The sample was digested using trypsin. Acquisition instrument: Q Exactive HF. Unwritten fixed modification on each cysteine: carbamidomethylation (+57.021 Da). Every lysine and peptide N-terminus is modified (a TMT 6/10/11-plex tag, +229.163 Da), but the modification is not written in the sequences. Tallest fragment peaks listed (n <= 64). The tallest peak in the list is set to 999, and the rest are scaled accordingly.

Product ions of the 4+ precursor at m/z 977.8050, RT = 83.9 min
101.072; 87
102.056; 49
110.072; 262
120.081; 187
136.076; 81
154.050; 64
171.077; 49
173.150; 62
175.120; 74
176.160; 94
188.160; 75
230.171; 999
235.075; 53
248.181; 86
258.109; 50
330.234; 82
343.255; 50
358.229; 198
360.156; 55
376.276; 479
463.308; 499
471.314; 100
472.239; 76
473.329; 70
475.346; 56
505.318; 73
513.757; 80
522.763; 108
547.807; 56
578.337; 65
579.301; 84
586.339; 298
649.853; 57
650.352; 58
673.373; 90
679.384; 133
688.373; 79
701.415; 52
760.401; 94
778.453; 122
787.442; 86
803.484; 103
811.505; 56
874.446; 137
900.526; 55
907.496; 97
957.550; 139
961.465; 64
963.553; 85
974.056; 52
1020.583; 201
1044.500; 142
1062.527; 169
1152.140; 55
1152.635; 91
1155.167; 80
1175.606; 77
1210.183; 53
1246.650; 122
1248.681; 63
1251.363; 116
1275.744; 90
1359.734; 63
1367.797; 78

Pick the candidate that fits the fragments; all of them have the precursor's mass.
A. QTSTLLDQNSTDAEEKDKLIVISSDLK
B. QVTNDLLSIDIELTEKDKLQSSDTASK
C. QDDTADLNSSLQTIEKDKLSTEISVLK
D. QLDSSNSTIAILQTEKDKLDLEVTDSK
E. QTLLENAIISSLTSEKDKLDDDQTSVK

The peptide is QLDSSNSTIAILQTEKDKLDLEVTDSK (D). Ion types: b and y; matched: 3 for A, 3 for B, 2 for C, 21 for D and 3 for E.

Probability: 0.99
Annotated peaks:
y1	376.276
y2	463.308
y3	578.337
y4	679.384
y5	778.453
y6	907.496
y7	1020.583
y9	1248.681
y10 2+	803.484
b1	358.229
b2	471.314
b3	586.339
b4	673.373
b5	760.401
b6	874.446
b8	1062.527
b9	1175.606
b10	1246.650
b11	1359.734
b17 2+	1152.140
b20 3+	963.553
y15-NH3 2+	1210.183
a1	330.234
int LQTE	472.239
Imm-Q	101.072
Imm-E	102.056
tag ion	230.171
b17 2+ iso1	1152.635